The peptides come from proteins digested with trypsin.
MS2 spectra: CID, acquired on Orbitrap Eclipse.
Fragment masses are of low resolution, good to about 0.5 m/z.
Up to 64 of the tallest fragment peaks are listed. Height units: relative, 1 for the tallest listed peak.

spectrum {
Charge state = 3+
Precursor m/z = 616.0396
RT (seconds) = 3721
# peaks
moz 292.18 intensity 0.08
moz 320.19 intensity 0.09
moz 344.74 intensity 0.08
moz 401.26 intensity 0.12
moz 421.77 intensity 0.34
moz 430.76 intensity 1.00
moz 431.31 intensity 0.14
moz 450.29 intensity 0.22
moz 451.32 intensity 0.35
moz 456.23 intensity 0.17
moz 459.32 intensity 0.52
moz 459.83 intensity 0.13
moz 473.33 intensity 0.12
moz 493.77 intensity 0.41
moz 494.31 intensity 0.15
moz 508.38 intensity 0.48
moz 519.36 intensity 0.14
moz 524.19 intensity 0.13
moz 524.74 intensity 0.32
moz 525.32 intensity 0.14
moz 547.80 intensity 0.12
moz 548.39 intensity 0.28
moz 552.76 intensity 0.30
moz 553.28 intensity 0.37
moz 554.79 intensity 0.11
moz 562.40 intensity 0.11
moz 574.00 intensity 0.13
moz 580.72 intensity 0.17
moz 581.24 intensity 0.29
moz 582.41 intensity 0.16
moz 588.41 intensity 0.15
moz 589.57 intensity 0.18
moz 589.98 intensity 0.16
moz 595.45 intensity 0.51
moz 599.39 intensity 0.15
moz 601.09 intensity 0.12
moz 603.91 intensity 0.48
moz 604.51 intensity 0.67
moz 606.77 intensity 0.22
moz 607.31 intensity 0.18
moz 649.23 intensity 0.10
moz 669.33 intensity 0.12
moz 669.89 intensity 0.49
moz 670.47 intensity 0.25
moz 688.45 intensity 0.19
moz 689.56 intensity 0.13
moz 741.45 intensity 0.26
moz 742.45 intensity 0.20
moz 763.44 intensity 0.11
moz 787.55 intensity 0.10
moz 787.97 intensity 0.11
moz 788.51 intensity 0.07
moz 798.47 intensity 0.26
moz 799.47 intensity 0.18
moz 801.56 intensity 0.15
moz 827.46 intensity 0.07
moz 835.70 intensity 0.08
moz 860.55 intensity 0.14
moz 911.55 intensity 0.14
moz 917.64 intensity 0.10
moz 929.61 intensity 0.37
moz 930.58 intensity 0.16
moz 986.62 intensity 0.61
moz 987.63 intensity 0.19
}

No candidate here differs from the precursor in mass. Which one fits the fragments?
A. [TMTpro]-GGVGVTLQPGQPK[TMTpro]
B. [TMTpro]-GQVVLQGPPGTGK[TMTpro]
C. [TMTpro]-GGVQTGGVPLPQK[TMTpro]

Candidate B. Matched b and y ions: 3 for A, 13 for B and 4 for C.

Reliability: 99%
Fragment ions:
344.74 → b4++
430.76 → y6++
451.32 → y1
459.32 → y7++
473.33 → b2-NH3
493.77 → b7++
508.38 → y2
669.89 → b11++
688.45 → b4
763.44 → y5
801.56 → b5
860.55 → y6
911.55 → b6-H2O
917.64 → y7
929.61 → b6
930.58 → b6 13C
986.62 → b7
987.63 → b7 13C